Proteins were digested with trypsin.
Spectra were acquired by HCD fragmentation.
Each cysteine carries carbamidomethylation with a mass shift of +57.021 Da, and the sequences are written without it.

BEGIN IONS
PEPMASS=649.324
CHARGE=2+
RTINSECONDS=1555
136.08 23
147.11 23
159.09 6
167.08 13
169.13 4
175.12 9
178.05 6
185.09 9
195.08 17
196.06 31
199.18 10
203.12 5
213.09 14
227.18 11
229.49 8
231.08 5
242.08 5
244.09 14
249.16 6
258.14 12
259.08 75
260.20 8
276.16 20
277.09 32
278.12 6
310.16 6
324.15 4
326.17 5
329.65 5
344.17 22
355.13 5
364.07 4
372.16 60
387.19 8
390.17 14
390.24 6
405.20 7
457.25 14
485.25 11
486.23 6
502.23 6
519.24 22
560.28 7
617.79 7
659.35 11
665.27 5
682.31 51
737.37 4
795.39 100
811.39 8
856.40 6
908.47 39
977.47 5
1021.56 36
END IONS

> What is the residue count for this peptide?
Residue count: 10.

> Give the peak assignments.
{"147.11": "y_1", "276.16": "y_2", "405.20": "y_3", "519.24": "y_4", "682.31": "y_5", "795.39": "y_6", "908.47": "y_7", "1021.56": "y_8", "277.09": "b_2", "390.17": "b_3", "258.14": "y_2-H2O", "387.19": "y_3-H2O", "665.27": "y_5-NH3", "213.09": "b_2-CH4SO", "259.08": "b_2-H2O", "326.17": "b_3-CH4SO", "372.16": "b_3-H2O", "485.25": "b_4-H2O", "199.18": "int. LI-CO", "227.18": "int. LI", "244.09": "int. NE", "390.24": "int. ILY", "136.08": "imm. Y"}

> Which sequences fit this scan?
EM(ox)LILYNEEK, 99%